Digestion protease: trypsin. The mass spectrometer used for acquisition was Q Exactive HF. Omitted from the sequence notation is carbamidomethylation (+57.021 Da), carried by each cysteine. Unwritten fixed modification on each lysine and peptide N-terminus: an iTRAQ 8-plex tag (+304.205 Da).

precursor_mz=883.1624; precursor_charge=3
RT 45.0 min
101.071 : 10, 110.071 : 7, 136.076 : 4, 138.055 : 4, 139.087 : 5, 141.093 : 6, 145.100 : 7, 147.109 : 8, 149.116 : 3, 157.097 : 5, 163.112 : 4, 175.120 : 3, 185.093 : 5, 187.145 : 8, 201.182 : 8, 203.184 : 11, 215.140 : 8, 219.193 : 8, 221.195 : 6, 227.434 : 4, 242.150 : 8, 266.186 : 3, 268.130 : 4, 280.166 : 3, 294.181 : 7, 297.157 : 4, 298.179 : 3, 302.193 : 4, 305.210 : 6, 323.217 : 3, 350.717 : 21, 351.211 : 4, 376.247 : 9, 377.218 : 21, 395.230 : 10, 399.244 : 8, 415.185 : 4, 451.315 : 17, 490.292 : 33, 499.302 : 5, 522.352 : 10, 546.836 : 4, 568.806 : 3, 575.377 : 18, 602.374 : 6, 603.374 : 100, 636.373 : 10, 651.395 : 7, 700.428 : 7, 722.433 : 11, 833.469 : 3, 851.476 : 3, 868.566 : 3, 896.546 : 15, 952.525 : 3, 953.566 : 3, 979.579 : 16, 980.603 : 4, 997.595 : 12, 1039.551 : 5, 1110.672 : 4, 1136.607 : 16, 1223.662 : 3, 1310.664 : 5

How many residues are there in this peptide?
A total of 21 residues.

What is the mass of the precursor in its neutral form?
Subtract 1.00728 from the m/z and multiply the result by 3: 2646.465 Da.

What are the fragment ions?
451.315: y1, 522.352: y2, 651.395: y3, 722.433: y4, 851.476: y5, 952.525: y6, 1039.551: y7, 1136.607: y8, 568.806: y8^2, 1310.664: y10, 376.247: b1, 490.292: b3, 603.374: b4, 700.428: b5, 896.546: b7, 997.595: b8, 1110.672: b9, 833.469: y5-H2O, 979.579: b8-H2O, 575.377: a4, 157.097: internal-SP-CO, 185.093: internal-SP, 187.145: internal-TL-CO, 215.140: internal-TL, 242.150: internal-LQ, 294.181: internal-PPV, 395.230: internal-PPVT, 636.373: internal-PPVTLQ, 101.071: Q immonium, 305.210: cleaved tag

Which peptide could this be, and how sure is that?
AGGLPPVTLQVSSPSTEAEAK
Certainty: 0.99

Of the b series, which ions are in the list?
b1, b3, b4, b5, b7, b8 and b9.